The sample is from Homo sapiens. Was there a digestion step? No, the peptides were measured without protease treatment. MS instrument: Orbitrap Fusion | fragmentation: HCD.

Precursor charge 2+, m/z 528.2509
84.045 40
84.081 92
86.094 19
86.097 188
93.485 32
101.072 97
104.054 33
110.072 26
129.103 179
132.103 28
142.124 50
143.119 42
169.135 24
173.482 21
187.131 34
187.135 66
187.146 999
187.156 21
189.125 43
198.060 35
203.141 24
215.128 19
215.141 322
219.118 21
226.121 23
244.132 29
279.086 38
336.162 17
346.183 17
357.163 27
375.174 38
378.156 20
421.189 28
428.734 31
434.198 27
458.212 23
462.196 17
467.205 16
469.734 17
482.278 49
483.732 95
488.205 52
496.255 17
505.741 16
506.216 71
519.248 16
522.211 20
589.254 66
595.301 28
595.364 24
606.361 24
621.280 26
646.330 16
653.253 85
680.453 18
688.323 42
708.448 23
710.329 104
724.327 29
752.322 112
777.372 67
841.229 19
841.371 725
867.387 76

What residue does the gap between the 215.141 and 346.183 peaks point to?
For a gap of 131.042, the match is methionine (M), with residue mass 131.040.

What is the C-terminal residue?
A, that is, alanine.

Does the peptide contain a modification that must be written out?
Yes, record oxidation on M7.

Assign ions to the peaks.
189.125 [y2] | 336.162 [y3] | 467.205 [y4] | 595.301 [y5] | 710.329 [y6] | 841.371 [y7] | 421.189 [y7++] | 215.141 [b2] | 346.183 [b3] | 867.387 [b7] | 434.198 [b7++] | 483.732 [b8++] | 646.330 [y6-CH4SO] | 777.372 [y7-CH4SO] | 187.146 [a2] | 496.255 [precursor-CH4SO++] | 519.248 [precursor-H2O++] | 244.132 [int. DK] | 279.086 [int. MM(ox)] | 375.174 [int. MDK] | 378.156 [int. MM(ox)V] | 506.216 [int. MDKM] | 522.211 [int. DKMM(ox)] | 84.081 [Imm-K-NH3] | 86.097 [Imm-L/I] | 104.054 [Imm-M]

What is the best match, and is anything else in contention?
TIMDKMM(ox)VA
Assignment confidence: fairly high, 90%
Other candidates: TIMDKM(ox)MVA (very low, 10%)
Positional isomers that this scan does not fully resolve.

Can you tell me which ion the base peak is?
m/z 187.146 is labelled a2, which refers to the first 2 residues (TI), charge 1+, minus CO.